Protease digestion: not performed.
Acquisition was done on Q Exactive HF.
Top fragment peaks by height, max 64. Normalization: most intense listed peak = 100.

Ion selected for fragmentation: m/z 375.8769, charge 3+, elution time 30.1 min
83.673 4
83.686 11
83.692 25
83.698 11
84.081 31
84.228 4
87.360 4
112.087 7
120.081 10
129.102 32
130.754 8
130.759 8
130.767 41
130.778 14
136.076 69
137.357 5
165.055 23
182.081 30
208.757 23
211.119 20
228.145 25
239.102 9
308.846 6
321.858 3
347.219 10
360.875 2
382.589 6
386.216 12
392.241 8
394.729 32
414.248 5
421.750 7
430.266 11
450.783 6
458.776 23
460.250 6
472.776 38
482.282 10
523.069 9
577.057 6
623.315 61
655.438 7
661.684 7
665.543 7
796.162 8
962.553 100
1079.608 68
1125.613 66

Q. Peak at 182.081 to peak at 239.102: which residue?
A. A residue mass of 57.021, that of glycine (G), matches the observed gap of 57.021.

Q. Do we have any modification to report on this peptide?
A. No.

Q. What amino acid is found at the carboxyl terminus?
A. The residue is tyrosine (Y).

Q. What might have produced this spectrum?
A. ARFKERVGY
Assignment confidence: 99%

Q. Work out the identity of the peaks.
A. immonium Y 136.076; precursor 1125.613; y5 623.315; b8²⁺ 472.776; b6²⁺ 394.729; immonium K-NH3 84.081; y1 182.081; b2 228.145; b2-NH3 211.119; b6-NH3²⁺ 386.216; a3 347.219; immonium F 120.081; y2 239.102; immonium R-NH3 112.087; int(KER) 414.248

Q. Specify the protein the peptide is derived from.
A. Uncharacterized protein KIAA1143 (KIAA1143, Q96AT1), residues 19 to 27.